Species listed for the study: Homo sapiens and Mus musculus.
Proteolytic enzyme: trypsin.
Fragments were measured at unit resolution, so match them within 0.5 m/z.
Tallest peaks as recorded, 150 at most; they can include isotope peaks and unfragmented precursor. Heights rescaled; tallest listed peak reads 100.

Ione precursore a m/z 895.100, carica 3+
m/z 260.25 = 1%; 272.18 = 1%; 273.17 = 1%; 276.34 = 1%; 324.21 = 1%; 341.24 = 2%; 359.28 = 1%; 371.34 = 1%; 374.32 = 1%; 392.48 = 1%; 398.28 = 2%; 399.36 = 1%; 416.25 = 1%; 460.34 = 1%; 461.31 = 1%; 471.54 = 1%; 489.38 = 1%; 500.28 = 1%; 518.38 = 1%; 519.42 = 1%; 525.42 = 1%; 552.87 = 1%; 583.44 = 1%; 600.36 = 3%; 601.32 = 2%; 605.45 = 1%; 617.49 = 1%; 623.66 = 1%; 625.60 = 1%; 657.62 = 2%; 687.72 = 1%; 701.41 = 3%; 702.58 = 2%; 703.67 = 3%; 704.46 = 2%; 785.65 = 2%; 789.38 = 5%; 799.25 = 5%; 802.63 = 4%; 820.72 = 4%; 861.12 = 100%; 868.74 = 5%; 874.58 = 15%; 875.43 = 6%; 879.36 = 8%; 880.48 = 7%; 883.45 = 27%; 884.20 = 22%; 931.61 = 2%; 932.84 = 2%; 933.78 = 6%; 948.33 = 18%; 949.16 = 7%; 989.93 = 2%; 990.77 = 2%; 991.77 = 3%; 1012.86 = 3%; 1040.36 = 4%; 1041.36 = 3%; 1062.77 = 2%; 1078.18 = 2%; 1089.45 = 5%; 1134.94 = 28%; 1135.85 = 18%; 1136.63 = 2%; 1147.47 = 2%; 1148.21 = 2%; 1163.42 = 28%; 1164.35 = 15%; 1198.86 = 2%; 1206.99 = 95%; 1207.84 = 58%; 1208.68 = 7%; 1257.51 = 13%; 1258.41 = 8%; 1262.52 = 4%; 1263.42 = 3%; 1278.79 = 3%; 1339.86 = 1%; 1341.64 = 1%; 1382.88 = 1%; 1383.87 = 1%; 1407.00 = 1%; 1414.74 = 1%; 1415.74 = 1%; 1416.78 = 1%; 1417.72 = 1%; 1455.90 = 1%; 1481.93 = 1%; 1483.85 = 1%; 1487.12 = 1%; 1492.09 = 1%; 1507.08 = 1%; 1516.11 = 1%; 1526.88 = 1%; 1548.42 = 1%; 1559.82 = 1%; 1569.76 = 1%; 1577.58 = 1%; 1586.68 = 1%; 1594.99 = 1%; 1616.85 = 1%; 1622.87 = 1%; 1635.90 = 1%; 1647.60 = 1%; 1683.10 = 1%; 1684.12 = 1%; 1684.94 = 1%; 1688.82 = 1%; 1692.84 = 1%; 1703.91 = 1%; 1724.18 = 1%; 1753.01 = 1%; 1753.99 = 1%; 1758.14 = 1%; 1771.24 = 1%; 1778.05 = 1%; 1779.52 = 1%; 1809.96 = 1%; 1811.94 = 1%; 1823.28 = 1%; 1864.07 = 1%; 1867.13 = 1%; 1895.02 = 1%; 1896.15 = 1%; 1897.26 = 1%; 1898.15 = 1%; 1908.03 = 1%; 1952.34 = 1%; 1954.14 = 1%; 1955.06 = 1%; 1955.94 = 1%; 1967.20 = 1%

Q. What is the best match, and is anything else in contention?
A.
* (+57.02)-ITSGPFEPDLYKSEMEVQDAELK (85%)

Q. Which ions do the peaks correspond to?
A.
- 1206.99: y(21)^2
- 1163.42: y(20)^2
- 1134.94: y(19)^2
- 948.33: y(16)^2
- 1257.51: y(22)^2
- 789.38: b(7)
- 1012.86: y(17)^2
- 1278.79: y(11)
- 785.65: y(13)^2
- 931.61: y(8)
- 398.28: b(4)-H2O
- 399.36: b(4)-H2O isotope